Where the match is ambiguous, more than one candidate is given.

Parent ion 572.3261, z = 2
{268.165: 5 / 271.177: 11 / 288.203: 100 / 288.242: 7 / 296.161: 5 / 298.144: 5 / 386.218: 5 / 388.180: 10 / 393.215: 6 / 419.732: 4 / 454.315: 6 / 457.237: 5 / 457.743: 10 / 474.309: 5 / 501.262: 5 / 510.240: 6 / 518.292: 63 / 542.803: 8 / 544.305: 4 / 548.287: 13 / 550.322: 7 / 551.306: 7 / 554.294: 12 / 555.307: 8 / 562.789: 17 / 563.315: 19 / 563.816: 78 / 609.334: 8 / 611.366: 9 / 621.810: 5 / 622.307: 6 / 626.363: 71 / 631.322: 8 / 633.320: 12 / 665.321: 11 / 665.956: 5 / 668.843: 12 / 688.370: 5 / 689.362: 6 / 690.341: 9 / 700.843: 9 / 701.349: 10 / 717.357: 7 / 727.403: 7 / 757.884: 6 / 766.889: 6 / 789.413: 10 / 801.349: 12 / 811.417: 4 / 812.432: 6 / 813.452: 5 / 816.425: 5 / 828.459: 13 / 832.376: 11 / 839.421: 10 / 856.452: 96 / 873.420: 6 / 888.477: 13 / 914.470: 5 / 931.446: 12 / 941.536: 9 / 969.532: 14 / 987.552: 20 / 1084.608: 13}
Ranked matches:
1. RVVVGDTELR, 0.99
Modified residues: none
Calculated monoisotopic mass: 1142.6408 Da
Precursor mass error: -2.7 ppm
Explained intensity: 63%
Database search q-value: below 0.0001
Source protein: Helicase HerA central domain-containing protein (MXAN_1591, Q1DBY0)
Location: 552-561
Observed mass: 1142.638 Da
Peak annotations:
m/z 288.203: y2
m/z 518.292: y4
m/z 633.320: y5
m/z 690.341: y6
m/z 789.413: y7
m/z 888.477: y8
m/z 987.552: y9
m/z 454.315: b4
m/z 626.363: b6
m/z 727.403: b7
m/z 856.452: b8
m/z 969.532: b9
m/z 271.177: y2-NH3
m/z 501.262: y4-NH3
m/z 609.334: b6-NH3
m/z 839.421: b8-NH3
m/z 828.459: a8
m/z 941.536: a9
m/z 563.315: p-H2O++
m/z 563.816: p-NH3++

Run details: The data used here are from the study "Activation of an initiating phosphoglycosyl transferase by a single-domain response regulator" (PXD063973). The sample was obtained from Myxococcus xanthus DK 1622. The study asks how the phosphorylated single-domain response regulator EpsW activates exopolysaccharide biosynthesis in Myxococcus xanthus. It compares whole-cell proteomes of an epsW deletion mutant and wild type, and uses MiniTurbo proximity labelling (mTurbo-EpsW versus an sfGFP-mTurbo control) in wild type, difE and difD difG mutant backgrounds to find EpsW interaction partners. Recorded for this sample: strain: DK1622 background; material: cells. Cleavage enzyme: trypsin. The spectra come from Orbitrap Exploris 480, and fragmentation was by HCD.